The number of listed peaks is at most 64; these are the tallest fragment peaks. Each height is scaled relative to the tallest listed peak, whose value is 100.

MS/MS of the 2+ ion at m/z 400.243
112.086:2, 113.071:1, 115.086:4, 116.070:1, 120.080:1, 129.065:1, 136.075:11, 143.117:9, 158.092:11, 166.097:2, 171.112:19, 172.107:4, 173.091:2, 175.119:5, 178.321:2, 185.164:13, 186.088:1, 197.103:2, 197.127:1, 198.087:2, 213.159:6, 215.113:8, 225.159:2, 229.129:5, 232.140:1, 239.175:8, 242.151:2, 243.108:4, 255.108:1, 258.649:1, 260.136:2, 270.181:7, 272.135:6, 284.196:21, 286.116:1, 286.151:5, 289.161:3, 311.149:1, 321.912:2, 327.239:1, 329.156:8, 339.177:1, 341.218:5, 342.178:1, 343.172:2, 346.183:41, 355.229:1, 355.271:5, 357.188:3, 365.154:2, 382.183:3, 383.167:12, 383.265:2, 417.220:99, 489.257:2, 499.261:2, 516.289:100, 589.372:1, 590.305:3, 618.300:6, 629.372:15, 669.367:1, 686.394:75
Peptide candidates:
1. IGIVAGGGR, 99%
Modifications: none; Elemental formula: C34H62N12O10; Backbone bonds with an ion: 8 of 8; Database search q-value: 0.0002; Source protein: 60S ribosomal protein L2 (FGENESH: predicted gene_1.22, A0A061BIG9); Residues: 165-173; Taxon: Rhodotorula toruloides; Cleavage: one end was not made by the enzyme; Order not fixed by the main ion series: none
Fragment annotation: 175.12 (y1) | 232.14 (y2) | 289.16 (y3) | 346.18 (y4) | 417.22 (y5) | 516.29 (y6) | 258.65 (y6²⁺) | 629.37 (y7) | 686.39 (y8) | 171.11 (b2) | 284.20 (b3) | 383.27 (b4) | 158.09 (y1-NH3) | 215.11 (y2-NH3) | 272.14 (y3-NH3) | 329.16 (y4-NH3) | 499.26 (y6-NH3) | 669.37 (y8-NH3) | 143.12 (a2) | 355.27 (a4) | 129.07 (AG internal) | 185.16 (IV-CO internal) | 186.09 (AGG internal) | 213.16 (IV internal) | 243.11 (AGGG internal) | 270.18 (GIV internal) | 341.22 (GIVA internal) | 112.09 (imm. R-NH3)

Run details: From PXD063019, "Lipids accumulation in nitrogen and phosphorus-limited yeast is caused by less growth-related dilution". Species listed for the study: Yarrowia lipolytica and Rhodotorula toruloides. Proteins were subjected to digestion with trypsin. Precursors were fragmented using HCD.